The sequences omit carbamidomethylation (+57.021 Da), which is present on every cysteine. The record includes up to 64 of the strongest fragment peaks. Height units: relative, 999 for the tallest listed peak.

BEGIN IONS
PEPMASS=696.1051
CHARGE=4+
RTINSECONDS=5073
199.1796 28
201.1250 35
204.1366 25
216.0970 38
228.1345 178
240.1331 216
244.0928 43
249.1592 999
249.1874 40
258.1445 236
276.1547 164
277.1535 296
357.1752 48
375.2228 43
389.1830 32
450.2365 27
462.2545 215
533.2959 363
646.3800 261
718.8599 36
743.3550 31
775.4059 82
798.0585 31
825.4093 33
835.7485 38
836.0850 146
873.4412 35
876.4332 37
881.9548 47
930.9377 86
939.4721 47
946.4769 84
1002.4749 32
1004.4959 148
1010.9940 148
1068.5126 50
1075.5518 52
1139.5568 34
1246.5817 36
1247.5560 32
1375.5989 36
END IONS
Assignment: YILNEKEELNVRDFNEEIASVEK [firm, 99%]
Modifications: none; Elemental formula: C122H193N31O43; Calculated mass: 2780.3869 Da; Intensity explained: 79%; Bonds covered: 15 of 22; Protein match: Septation ring formation regulator EzrA (ezrA, Q8DTQ3); Location: 343-365; Order not shown by the fragments: E5-K6, N10-V11, R12-N15, E22-K23
Fragment assignments:
y2 276.1547
y3 375.2228
y4 462.2545
y5 533.2959
y6 646.3800
y12(2+) 718.8599
y14(2+) 825.4093
y15(2+) 881.9548
y16(2+) 946.4769
y17(2+) 1010.9940
y19(2+) 1139.5568
y20(3+) 798.0585
y21(3+) 835.7485
y22(3+) 873.4412
b2 277.1535
b15(2+) 939.4721
b17(2+) 1068.5126
b21(3+) 836.0850
y2-H2O 258.1445
b8-NH3 1002.4749
a2 249.1592
int NE-CO 216.0970
int LN 228.1345
int NE 244.0928
int LNE 357.1752

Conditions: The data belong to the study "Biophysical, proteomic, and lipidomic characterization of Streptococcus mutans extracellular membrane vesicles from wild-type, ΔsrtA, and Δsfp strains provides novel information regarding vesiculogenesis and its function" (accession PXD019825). organism=Streptococcus mutans serotype C. Cleavage enzyme: trypsin. The instrument in this experiment was Q Exactive HF.